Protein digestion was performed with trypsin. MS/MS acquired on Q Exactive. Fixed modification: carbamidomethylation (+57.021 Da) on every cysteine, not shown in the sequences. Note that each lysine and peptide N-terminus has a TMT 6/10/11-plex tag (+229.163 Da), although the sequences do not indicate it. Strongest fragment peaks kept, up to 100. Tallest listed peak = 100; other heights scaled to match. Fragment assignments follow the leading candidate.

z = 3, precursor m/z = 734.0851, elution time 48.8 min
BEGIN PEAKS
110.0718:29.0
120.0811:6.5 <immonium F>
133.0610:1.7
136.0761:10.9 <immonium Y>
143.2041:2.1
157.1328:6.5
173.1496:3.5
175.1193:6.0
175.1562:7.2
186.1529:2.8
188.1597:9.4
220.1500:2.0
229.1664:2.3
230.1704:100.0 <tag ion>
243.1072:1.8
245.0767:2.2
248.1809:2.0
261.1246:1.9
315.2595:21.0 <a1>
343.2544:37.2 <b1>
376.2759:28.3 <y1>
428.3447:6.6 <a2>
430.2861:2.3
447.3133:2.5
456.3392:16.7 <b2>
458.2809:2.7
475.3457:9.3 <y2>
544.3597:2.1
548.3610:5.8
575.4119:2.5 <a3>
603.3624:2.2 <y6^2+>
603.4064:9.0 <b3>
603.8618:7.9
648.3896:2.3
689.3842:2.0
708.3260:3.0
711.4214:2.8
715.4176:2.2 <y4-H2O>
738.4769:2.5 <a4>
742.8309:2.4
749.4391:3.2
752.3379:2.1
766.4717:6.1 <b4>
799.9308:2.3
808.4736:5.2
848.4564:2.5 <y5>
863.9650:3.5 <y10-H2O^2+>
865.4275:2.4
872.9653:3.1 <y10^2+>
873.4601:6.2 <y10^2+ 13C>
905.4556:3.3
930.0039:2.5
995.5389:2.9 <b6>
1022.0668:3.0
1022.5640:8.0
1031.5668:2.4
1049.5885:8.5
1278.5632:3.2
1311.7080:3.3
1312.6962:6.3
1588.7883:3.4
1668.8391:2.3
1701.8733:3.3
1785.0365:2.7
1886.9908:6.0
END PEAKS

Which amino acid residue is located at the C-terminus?
K, that is, lysine.

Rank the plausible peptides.
LIFYNDKDEEVK [almost certain]